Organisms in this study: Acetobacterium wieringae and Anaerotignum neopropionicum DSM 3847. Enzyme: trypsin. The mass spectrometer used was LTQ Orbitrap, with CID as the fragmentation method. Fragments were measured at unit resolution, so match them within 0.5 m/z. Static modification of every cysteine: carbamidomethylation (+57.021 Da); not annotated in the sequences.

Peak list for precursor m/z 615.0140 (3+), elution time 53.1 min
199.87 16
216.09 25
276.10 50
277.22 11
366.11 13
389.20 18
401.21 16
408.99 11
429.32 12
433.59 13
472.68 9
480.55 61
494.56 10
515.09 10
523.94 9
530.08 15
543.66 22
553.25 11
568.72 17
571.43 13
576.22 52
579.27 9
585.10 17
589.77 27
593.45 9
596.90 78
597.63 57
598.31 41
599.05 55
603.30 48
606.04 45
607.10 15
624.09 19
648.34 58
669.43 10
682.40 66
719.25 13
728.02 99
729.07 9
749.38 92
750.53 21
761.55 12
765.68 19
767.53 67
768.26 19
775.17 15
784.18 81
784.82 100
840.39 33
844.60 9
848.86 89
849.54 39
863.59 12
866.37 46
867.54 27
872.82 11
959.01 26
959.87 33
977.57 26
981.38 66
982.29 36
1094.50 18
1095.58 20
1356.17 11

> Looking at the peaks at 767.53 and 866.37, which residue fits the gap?
It works out to 98.84, which fits valine (V) (residue mass 99.07).

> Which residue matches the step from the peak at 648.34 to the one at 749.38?
Delta = 101.04; match: threonine (T) (residue mass 101.05).

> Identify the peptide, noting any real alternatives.
* VPVITGSLVDLTCVLEK	0.99

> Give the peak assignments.
784.82,b_15 2+
728.02,b_14 2+
749.38,y_6
848.86,b_16 2+
767.53,b_8
981.38,b_10
648.34,y_5
276.10,y_2
866.37,b_9
598.31,b_12 2+
982.29,b_10 13C
867.54,b_9 13C
977.57,y_8
750.53,y_6 13C
389.20,y_3
1094.50,b_11
863.59,y_16-H2O 2+
872.82,y_16 2+
669.43,b_13-H2O 2+

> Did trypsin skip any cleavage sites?
Zero missed sites.